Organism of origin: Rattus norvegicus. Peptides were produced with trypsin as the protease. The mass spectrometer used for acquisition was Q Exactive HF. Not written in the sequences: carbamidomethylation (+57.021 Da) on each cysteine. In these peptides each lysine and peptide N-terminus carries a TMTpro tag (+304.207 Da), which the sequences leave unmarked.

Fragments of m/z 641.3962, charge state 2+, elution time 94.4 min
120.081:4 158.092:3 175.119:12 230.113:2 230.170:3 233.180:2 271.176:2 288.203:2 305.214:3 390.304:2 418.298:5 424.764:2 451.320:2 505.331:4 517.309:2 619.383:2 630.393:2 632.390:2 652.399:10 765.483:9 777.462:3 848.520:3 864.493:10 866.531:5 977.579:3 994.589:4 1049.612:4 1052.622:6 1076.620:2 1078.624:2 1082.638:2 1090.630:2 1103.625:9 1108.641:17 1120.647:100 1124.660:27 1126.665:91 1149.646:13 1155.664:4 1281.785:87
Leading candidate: LSFLTQLR
Est. probability: 99%
Mods: only the fixed ones
Monoisotopic mass: 1280.7777 Da
Intensity explained: 37%
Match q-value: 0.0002
Residues whose order the peaks leave open: none
Fragment ions: immonium F 120.081, y1-NH3 158.092, y1 175.119, y2-NH3 271.176, y2 288.203, cleaved tag 305.214, a1 390.304, b1 418.298, b2 505.331, y4 517.309, y5 630.393, parent-H2O(2+) 632.390, b3 652.399, b4 765.483, y6 777.462, b5-H2O 848.520, y7 864.493, b5 866.531, b6 994.589, parent 1281.785